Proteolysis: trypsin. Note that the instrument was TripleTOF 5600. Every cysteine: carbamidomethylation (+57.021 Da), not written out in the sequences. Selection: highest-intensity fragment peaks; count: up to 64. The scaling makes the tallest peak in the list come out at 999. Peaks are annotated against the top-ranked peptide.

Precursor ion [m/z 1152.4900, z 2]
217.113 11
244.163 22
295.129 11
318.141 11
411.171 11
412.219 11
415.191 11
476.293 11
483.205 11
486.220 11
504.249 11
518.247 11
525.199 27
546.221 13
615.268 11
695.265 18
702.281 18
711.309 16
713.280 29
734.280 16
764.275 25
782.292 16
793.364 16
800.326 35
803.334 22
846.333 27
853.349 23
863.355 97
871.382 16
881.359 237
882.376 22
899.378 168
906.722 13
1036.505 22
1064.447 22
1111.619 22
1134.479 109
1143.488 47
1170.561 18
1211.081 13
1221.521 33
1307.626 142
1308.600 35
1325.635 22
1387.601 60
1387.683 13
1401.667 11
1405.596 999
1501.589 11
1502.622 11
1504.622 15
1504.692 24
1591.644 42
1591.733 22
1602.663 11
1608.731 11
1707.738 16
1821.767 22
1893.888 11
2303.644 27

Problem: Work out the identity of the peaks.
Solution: 244.16 y2, 411.17 y3, 702.28 y6, 803.33 y7, 1134.48 y10, 1221.52 y11, 1405.60 y13, 1504.69 y14, 1591.73 y15, 1821.77 y17, 713.28 b6, 899.38 b8, 1036.51 y10-H3PO4, 1307.63 y13-H3PO4, 1387.60 y13-H2O, 1608.73 y16-H3PO4, 318.14 b3-H2O, 695.27 b6-H2O, 782.29 b7-H2O, 881.36 b8-H2O, 871.38 a8, 1143.49 parent-H2O++, 525.20 internal FFDD

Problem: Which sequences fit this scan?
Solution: STFFDDSVPSSPAYTSGFS(ph)PK
Confidence in the match: good

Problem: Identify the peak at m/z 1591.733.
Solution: You are looking at y15 at m/z 1591.733, which corresponds to the last 15 residues (SVPSSPAYTSGFSPK), charge 1+.

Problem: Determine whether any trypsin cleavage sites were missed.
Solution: The peptide contains none.

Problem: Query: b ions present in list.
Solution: b6 and b8.

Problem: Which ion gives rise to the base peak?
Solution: The ion at m/z 1405.596 is y13, corresponding to the last 13 residues (PSSPAYTSGFSPK), charge 1+.